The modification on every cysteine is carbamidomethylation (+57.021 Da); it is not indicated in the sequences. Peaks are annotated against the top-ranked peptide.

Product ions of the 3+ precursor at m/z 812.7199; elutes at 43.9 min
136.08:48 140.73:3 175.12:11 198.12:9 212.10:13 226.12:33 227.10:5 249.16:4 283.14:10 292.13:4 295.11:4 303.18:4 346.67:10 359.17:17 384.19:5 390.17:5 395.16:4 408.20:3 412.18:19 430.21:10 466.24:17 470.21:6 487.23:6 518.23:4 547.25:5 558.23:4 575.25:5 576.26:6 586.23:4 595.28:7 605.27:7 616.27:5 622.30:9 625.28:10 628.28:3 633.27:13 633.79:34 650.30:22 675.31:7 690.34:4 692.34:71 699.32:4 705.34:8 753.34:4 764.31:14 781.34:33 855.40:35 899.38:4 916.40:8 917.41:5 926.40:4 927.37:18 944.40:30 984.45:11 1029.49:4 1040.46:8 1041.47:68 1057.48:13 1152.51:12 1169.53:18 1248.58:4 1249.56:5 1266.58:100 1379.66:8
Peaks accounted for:
ion	m/z
immonium Y	136.08
y1	175.12
PQ-CO internal	198.12
b2	212.10
PQ internal	226.12
PE internal	227.10
PQG internal	283.14
YQ internal	292.13
YM internal	295.11
y2	303.18
y5^2	346.67
b3	359.17
EYP internal	390.17
MYI internal	408.20
PQGE internal	412.18
b4	430.21
y3	466.24
b5-NH3	470.21
b5	487.23
PEYQ internal	518.23
PQGEY internal	575.25
y9-H2O^2	576.26
y4	595.28
a6	622.30
y10-NH3^2	625.28
b6-NH3	633.27
y10^2	633.79
b6	650.30
y5-NH3	675.31
y11^2	690.34
y5	692.34
a7	753.34
b7-NH3	764.31
b7	781.34
y6	855.40
a8	916.40
b8-NH3	927.37
b8	944.40
y7	984.45
a9	1029.49
b9-NH3	1040.46
y8	1041.47
b9	1057.48
y9-NH3	1152.51
y9	1169.53
y10-H2O	1248.58
y10-NH3	1249.56
y10	1266.58
y11	1379.66
Suggested sequence: PNFAGYMYILPQGEYPEYQR
Estimated probability: 99%
Mods: none | Calculated mass: 2435.1256 Da | Mass error: +5.0 ppm | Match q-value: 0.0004 | From protein: Gamma-crystallin S (CRYGS, P22914) | Protein's organism: Homo sapiens | Neutral mass: 2435.138 Da

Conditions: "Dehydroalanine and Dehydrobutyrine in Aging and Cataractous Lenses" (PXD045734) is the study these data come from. Sample from Homo sapiens. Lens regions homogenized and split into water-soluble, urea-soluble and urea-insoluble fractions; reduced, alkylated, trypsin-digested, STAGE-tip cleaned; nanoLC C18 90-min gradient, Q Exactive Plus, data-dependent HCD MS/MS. Experimental condition: material: lens fiber cells; extract: urea-insoluble fraction. Digestion of the proteins employed trypsin. Fragmentation technique: HCD.